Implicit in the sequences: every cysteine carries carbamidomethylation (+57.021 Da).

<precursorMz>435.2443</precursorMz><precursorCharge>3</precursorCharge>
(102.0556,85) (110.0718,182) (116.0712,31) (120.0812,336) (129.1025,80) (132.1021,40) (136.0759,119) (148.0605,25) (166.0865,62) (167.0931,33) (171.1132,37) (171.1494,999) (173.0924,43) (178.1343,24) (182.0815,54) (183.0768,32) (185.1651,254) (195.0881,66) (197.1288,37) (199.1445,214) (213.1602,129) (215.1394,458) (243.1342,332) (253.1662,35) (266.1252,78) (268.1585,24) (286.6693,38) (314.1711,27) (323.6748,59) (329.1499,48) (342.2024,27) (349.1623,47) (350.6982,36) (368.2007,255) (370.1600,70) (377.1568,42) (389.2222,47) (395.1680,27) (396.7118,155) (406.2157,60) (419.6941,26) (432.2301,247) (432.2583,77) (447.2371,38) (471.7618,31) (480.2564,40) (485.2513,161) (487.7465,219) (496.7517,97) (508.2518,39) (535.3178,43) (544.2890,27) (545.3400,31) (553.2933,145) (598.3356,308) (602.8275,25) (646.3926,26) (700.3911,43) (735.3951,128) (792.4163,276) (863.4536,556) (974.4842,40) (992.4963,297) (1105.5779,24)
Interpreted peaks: 182.0815 = y1 +Y | 329.1499 = y2 +F | 485.2513 = y3 +R | 598.3356 = y4 +L | 735.3951 = y5 +H | 368.2007 = y5 2+ | 792.4163 = y6 +G | 396.7118 = y6 2+ | 863.4536 = y7 +A | 432.2301 = y7 2+ | 992.4963 = y8 +E | 496.7517 = y8 2+ | 1105.5779 = y9 +L | 553.2933 = y9 2+ | 602.8275 = y10 2+ +V | 199.1445 = b2 +VV | 974.4842 = y8-H2O | 487.7465 = y8-H2O 2+ | 544.2890 = y9-H2O 2+ | 171.1494 = a2 | 167.0931 = GH-CO internal | 185.1651 = VL-CO internal | 195.0881 = GH internal | 213.1602 = VL internal | 215.1394 = LE-CO internal | 243.1342 = LE internal | 266.1252 = AGH internal | 314.1711 = LEA internal | 342.2024 = VLE internal | 395.1680 = EAGH internal | 102.0556 = Imm-E | 110.0718 = Imm-H | 120.0812 = Imm-F | 136.0759 = Imm-Y
Putative peptide: VVLEAGHLRFY
Chance of being right: 0.99
Runners-up: nothing close
Modified residues: none
Chemical formula: C62H94N16O15
Calculated monoisotopic mass: 1302.7085 Da
Cleavages seen: 10 of 10
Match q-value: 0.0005
Measured neutral mass: 1302.711 Da
Stretches of unproven order: none

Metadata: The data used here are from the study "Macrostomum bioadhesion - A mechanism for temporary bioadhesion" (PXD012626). Organism of origin: Macrostomum lignano. Sample conditions: strain: DV1; material: tail tissue; extract: deglycosylated. Proteins were proteolysed with Lys-N. Run on Q Exactive, fragmented with HCD.